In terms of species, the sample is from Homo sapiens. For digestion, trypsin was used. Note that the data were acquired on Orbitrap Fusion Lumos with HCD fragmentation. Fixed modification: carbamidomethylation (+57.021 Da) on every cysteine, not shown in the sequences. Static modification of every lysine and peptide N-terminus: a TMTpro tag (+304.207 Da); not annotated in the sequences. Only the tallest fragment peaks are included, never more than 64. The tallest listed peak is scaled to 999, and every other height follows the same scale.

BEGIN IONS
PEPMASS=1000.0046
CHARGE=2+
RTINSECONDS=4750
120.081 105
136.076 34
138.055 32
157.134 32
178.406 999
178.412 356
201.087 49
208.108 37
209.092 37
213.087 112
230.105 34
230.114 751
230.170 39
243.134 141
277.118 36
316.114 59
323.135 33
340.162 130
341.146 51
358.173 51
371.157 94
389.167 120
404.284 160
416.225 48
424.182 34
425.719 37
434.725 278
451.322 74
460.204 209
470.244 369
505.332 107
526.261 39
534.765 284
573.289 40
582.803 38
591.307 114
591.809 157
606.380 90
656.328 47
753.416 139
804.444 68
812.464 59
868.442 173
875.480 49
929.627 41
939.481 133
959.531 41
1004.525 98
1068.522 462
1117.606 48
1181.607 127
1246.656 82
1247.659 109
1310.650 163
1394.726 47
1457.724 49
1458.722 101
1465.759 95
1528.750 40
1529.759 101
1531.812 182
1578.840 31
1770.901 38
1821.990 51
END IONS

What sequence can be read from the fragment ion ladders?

With a charge of 2+, the precursor at m/z 1000.0046 amounts to 1997.995 Da as a neutral molecule.

b ladder (N-terminus first), start = proton (1.007):
b1 404.284: +403.277 = V with the terminal +304.21
b2 505.332: +101.048 = T
b3 606.380: +101.048 = T
b4 753.416: +147.036 = M(+15.99)
b5 868.442: +115.026 = D
b6 939.481: +71.039 = A
b7 1068.522: +129.041 = E
b8 1181.607: +113.085 = L/I
b9 1310.650: +129.043 = E
b10 1457.724: +147.074 = F
b11 1528.750: +71.026 = A
Remainder from the last b ion to MH+ minus water: 452.24 = a gap of unknown composition

So far the sequence reads VTTM(+15.99)DAELEFA{452.24}, with masses in place of the unread parts. Mass does not tell L from I, so L stands for either.

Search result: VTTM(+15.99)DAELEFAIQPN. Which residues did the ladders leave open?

IQPN accounts for the 452.24 gap (calc. 452.238).
Its calculated mass is 1997.994 Da, and the precursor gives 1997.995.

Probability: 99%
What each peak is: 230.114 = y2+; 1068.522 = b7+; 868.442 = b5+; 1310.650 = b9+; 404.284 = b1+; 753.416 = b4+; 939.481 = b6+; 340.162 = y3-H2O+; 1181.607 = b8+; 213.087 = y2-NH3+; 1247.659 = b9-CH4SO+ isotope; 505.332 = b2+; 120.081 = imm F; 1004.525 = b7-CH4SO+; 606.380 = b3+; 1246.656 = b9-CH4SO+; 804.444 = b5-CH4SO+; 316.114 = internal DAE; 341.146 = y3-NH3+; 358.173 = y3+; 875.480 = b6-CH4SO+; 1457.724 = b10+; 1117.606 = b8-CH4SO+; 1528.750 = b11+